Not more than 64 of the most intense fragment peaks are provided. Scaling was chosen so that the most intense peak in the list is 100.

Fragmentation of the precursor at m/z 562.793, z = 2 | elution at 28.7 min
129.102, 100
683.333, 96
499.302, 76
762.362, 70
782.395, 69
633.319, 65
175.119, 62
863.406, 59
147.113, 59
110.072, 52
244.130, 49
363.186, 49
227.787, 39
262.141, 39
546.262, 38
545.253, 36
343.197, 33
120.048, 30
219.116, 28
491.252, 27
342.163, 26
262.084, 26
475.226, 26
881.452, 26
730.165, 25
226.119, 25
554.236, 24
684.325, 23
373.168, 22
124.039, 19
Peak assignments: Imm-H (110.07), y1 (175.12), b2-H2O (226.12), b2 (244.13), y6++ (342.16), b3 (343.20), y4 (475.23), y5 (546.26), y6 (683.33), y7 (782.40), y8 (881.45)
Assignment: DKVVHADNAR (confidence 99%)
Elemental formula: C46H77N17O16 | Theoretical neutral mass: 1123.5734 Da | Measured neutral mass: 1123.571 Da

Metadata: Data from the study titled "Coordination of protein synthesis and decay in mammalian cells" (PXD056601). Derived from Mus musculus. The digest was prepared with trypsin. Note that the data were acquired on Orbitrap Exploris 480 with HCD fragmentation.